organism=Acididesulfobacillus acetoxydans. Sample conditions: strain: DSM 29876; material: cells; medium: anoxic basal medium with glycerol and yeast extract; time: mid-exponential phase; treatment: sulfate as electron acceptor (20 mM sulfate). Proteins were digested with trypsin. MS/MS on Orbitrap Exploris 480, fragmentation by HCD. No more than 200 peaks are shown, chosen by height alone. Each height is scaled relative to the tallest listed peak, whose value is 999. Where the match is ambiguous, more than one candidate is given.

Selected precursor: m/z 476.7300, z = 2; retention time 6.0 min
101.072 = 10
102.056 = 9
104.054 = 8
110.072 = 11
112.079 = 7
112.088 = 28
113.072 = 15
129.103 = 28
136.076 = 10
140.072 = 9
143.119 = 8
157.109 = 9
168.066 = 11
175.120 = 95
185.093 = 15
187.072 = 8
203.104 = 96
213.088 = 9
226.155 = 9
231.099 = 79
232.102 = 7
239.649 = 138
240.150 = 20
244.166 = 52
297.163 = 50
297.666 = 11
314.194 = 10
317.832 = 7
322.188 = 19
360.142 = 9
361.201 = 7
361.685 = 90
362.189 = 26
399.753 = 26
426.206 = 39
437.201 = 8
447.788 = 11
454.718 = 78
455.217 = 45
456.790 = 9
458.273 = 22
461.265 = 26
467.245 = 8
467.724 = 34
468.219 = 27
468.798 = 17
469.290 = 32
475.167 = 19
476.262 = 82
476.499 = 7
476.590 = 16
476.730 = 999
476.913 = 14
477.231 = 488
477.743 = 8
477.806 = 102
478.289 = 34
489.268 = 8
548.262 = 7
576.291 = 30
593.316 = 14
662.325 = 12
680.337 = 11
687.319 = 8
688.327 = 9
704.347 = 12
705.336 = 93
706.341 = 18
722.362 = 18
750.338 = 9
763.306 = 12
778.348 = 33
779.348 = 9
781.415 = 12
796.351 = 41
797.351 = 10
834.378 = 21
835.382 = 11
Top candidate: TEEDFRR
Confidence: 0.95
Also possible: -
Modified residues: none; Chemical formula: C39H61N13O15; Monoisotopic mass: 951.4410 Da; Precursor error: +4.7 ppm; Intensity explained: 69%; Backbone bonds with an ion: 4 of 6; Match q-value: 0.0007; Species: Acididesulfobacillus acetoxydans; Residues whose order the peaks leave open: D4-R6
Identified fragments:
m/z 175.120: y1 +R
m/z 593.316: y4 +DFR
m/z 297.163: y4++
m/z 722.362: y5 +E
m/z 361.685: y5++
m/z 426.206: y6++ +E
m/z 231.099: b2 +TE
m/z 360.142: b3 +E
m/z 778.348: b6 +DFR
m/z 157.109: y1-H2O
m/z 314.194: y2-NH3
m/z 461.265: y3-NH3
m/z 576.291: y4-NH3
m/z 704.347: y5-H2O
m/z 705.336: y5-NH3
m/z 834.378: y6-NH3
m/z 213.088: b2-H2O
m/z 203.104: a2
m/z 467.724: precursor-H2O++
m/z 468.219: precursor-NH3++
m/z 476.730: precursor++
m/z 102.056: imm E
m/z 112.088: imm R-NH3
m/z 232.102: b2 isotope
m/z 297.666: y4++ isotope
m/z 362.189: y5++ isotope
m/z 477.231: precursor++ isotope
m/z 706.341: y5-NH3 isotope
m/z 779.348: b6 isotope
m/z 835.382: y6-NH3 isotope